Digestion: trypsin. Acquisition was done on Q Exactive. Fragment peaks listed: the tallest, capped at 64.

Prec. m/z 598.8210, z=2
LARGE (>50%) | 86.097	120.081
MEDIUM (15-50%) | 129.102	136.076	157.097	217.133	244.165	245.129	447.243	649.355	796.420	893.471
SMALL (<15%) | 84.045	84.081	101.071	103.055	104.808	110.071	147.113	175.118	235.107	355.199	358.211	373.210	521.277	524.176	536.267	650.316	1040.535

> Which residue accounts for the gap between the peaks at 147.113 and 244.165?
The residue mass of proline (P) is 97.053, which matches the gap of 97.052.

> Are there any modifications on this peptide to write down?
None.

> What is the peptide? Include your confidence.
- GVFPFLYEPK, very strong

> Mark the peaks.
  84.045 imm(E-H2O)
  84.081 imm(K-NH3)
  86.097 imm(L/I)
  120.081 imm(F)
  129.102 a2
  136.076 imm(Y)
  147.113 y1
  157.097 b2
  217.133 FP-CO internal
  244.165 y2
  245.129 FP internal
  355.199 y3-H2O
  358.211 PFL internal
  373.210 y3
  447.243 y7²⁺
  521.277 PFLY internal
  536.267 y4
  649.355 y5
  650.316 PFLYE internal
  796.420 y6
  893.471 y7
  1040.535 y8